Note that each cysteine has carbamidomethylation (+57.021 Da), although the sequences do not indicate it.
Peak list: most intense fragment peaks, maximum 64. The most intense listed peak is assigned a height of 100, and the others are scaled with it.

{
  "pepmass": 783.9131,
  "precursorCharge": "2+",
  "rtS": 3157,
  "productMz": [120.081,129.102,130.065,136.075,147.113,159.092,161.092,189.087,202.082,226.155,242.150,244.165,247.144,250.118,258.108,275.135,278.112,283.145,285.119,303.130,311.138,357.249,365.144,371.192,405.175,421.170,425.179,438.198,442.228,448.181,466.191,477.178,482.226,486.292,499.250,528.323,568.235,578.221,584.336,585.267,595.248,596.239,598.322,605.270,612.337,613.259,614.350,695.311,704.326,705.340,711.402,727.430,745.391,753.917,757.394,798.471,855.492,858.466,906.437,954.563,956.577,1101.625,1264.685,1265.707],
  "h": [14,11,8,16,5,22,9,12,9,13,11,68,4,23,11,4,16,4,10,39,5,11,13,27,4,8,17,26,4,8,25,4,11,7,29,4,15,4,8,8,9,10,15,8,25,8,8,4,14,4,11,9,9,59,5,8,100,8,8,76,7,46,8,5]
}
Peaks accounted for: 120.081 is immonium F; 129.102 is y1-H2O; 136.075 is immonium Y; 147.113 is y1; 161.092 is a2; 189.087 is b2; 202.082 is internal-SN; 226.155 is y2-H2O; 242.150 is internal-IQ; 244.165 is y2; 247.144 is internal-FV; 250.118 is internal-NY-CO; 258.108 is internal-QE; 275.135 is a3; 278.112 is internal-NY; 283.145 is internal-YF-CO; 285.119 is b3-H2O; 303.130 is b3; 311.138 is internal-YF; 357.249 is y3; 365.144 is internal-SNY; 371.192 is internal-IQE; 425.179 is internal-NYF; 438.198 is a4; 442.228 is internal-AIQE; 448.181 is b4-H2O; 466.191 is b4; 486.292 is y4; 585.267 is a5; 595.248 is b5-H2O; 596.239 is b5-NH3; 613.259 is b5; 614.350 is y5; 727.430 is y6; 798.471 is y7; 855.492 is y8; 954.563 is y9; 1101.625 is y10; 1264.685 is y11
Rank 1: TSNYFVGAIQEIPK
Est. probability: 0.99
Mods: none; Formula: C72H111N17O22; Monoisotopic mass: 1565.8090 Da; Error: +1.7 ppm; Matched intensity: 70%; Protein match: Beta-1,4-galactosyltransferase 4 (B4GALT4, O60513); Position in protein: 30-43; Species: Homo sapiens; Observed mass: 1565.812 Da

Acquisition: The sample was taken from Homo sapiens. Fragmentation was carried out by HCD.